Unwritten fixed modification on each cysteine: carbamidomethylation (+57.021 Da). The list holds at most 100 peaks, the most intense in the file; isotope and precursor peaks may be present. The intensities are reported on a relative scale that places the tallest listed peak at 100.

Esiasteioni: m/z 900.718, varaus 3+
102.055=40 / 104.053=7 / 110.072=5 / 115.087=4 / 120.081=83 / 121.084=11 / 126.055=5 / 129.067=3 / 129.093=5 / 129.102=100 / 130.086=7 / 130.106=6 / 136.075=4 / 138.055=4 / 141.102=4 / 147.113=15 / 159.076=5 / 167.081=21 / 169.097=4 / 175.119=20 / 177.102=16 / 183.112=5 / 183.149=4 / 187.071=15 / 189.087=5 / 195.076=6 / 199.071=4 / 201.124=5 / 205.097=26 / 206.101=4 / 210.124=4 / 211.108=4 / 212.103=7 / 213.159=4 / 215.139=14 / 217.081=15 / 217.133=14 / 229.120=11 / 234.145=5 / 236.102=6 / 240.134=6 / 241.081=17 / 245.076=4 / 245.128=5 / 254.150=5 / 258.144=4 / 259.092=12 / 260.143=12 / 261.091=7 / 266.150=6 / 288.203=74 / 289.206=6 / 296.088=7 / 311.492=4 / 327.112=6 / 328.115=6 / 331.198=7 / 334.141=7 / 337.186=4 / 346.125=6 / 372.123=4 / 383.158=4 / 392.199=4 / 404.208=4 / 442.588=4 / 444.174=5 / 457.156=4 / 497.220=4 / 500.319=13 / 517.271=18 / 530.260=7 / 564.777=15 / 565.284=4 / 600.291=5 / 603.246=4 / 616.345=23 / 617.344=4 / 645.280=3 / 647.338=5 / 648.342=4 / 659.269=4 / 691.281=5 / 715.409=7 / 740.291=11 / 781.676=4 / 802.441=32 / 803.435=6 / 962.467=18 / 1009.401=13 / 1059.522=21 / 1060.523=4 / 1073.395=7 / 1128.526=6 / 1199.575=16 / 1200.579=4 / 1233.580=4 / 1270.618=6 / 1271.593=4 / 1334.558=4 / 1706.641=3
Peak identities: 175.12 [y1 +R] | 288.20 [y2 +L] | 517.27 [y4 +ND] | 616.35 [y5 +V] | 715.41 [y6 +V] | 802.44 [y7 +S] | 962.47 [y8 +C] | 1059.52 [y9 +P] | 530.26 [y9++] | 260.14 [b2 +MK] | 564.78 [y10-H3PO4++] | 1199.58 [y11-H3PO4] | 600.29 [y11-H3PO4++] | 1270.62 [y12-H3PO4] | 240.13 [internal PAA] | 266.15 [internal PPA] | 337.19 [internal PPAA] | 497.22 [internal PPAAC] | 104.05 [immonium M] | 289.21 [y2 iso1] | 565.28 [y10-H3PO4++ iso1] | 617.34 [y5 iso1] | 1060.52 [y9 iso1] | 1200.58 [y11-H3PO4 iso1]
Assignment: MKPPAACAGDM(+15.99)ADAAS(+79.97)PCSVVNDLR [very likely]
Formula: C105H175N32O41PS4; Theoretical neutral mass: 2699.1213 Da; Share of listed intensity explained: 31%; Bond coverage: 9 of 24; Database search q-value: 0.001; Source protein: Thimet oligopeptidase (THOP1, P52888); Residues: 1-25; Species: Homo sapiens; Precursor neutral mass: 2699.132 Da; Order not shown by the fragments: M1-K2, P3-S16, N22-D23

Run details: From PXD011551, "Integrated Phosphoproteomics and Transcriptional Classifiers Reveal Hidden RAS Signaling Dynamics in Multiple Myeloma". Taxonomy: Homo sapiens. Experimental condition: health: multiple myeloma; strain: MM.1S; extract: phosphopeptide enrichment (Fe3+-IMAC). enzyme=trypsin. Instrument and fragmentation method: Q Exactive Plus, HCD.